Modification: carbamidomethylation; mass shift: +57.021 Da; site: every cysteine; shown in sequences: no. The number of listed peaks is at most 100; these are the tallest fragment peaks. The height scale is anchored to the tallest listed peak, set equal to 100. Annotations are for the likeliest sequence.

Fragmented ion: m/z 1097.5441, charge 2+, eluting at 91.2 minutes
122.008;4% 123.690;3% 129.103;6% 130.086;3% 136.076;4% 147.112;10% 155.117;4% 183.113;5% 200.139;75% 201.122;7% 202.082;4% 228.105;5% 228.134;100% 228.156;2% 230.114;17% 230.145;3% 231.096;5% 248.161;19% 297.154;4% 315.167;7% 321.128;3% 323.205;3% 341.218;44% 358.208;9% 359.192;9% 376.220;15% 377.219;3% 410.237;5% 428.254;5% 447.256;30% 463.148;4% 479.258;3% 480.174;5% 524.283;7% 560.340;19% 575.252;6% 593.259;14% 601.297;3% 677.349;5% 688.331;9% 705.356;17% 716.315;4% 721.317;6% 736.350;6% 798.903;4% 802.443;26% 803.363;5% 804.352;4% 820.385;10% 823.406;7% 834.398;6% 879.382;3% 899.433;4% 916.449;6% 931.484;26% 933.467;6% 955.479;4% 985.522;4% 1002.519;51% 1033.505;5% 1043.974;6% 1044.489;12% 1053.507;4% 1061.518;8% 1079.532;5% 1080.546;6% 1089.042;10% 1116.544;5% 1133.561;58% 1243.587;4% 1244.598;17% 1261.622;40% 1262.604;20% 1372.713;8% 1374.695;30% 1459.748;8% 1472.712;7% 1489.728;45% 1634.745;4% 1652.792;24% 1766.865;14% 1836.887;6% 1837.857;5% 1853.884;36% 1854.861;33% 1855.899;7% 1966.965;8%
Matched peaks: y1 +K = 147.11; y2 +T = 248.16; y3 +Q = 376.22; y4 +A = 447.26; y5 +L = 560.34; y7 +NQ = 802.44; y8 +E = 931.48; y9 +A = 1002.52; y10 +M = 1133.56; y11 +Q = 1261.62; y12 +L = 1374.70; y13 +D = 1489.73; y14 +Y = 1652.79; y16 +SN = 1853.88; y17 +I = 1966.97; b2 +NI = 228.13; b3 +I = 341.22; b4 +S = 428.25; b6 +NY = 705.36; b7 +D = 820.39; b8 +L = 933.47; b9 +Q = 1061.52; b14 = 1634.75; y1-H2O = 129.10; y1-NH3 = 130.09; y3-H2O = 358.21; y3-NH3 = 359.19; y10-NH3 = 1116.54; y11-NH3 = 1244.60; y13-NH3 = 1472.71; b3-H2O = 323.21; b4-H2O = 410.24; b5-H2O = 524.28; b6-NH3 = 688.33; b7-NH3 = 803.36; b8-NH3 = 916.45; b9-NH3 = 1044.49; a2 = 200.14; internal-IS-H2O = 183.11; internal-IS = 201.12; internal-SN = 202.08; internal-QT = 230.11; internal-ISN-H2O = 297.15; internal-ISN = 315.17; internal-SNYD = 480.17; immonium Y = 136.08
Sequence: NIISNYDLQMAENQLAQTK
Probability correct: 99%
Modified residues: none; Elemental formula: C93H152N26O33S; Mass error: +0.0 ppm; Intensity explained: 77%; Neutral mass: 2193.074 Da

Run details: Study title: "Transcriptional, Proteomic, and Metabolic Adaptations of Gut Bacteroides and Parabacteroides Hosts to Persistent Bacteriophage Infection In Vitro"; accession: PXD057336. Digestion: trypsin. Setup: Orbitrap Exploris 480, HCD.